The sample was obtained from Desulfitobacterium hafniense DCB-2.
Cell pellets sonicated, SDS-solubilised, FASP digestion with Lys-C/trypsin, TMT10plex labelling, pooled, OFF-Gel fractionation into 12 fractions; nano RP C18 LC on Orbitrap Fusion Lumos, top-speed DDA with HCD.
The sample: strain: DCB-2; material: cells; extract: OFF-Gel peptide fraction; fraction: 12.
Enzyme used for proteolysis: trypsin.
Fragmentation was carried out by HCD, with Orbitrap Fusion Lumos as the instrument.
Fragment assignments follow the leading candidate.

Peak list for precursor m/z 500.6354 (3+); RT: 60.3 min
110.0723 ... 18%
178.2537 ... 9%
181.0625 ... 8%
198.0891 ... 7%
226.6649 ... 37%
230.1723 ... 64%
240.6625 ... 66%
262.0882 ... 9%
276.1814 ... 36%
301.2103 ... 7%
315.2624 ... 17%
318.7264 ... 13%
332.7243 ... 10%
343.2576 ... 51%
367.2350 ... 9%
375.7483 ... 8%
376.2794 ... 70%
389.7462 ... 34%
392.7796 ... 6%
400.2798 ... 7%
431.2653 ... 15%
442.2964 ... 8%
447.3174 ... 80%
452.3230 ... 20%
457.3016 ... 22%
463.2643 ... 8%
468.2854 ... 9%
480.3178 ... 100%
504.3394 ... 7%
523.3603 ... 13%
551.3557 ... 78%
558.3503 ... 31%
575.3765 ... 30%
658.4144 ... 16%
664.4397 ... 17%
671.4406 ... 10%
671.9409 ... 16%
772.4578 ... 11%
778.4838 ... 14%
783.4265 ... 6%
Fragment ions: Imm-H (110.0723), cleaved tag (230.1723), b2^2+ (240.6625), NM[+15.9949] internal (262.0882), b3^2+ (276.1814), a1 (315.2624), b4^2+ (332.7243), b1 (343.2576), y1 (376.2794), b5^2+ (389.7462), y2 (447.3174), a2 (452.3230), b6^2+ (463.2643), b2 (480.3178), a3 (523.3603), b3 (551.3557), y3-17 (558.3503), y3 (575.3765), y4-64 (658.4144), b4 (664.4397), y5-64 (772.4578), b5 (778.4838)
Potential peptides:
1. [+229.1629]-LHALNM[+15.9949]QAK[+229.1629] - near certain, 99%
Modifications: a TMT 6/10/11-plex tag on the N-terminus, oxidation on M6 and a TMT 6/10/11-plex tag on K9
Mass error: +9.9 ppm
Backbone bonds with an ion: 8 of 8
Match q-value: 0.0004
Precursor neutral mass: 1498.884 Da
Specificity: one end was not made by the enzyme
Stretches of unproven order: none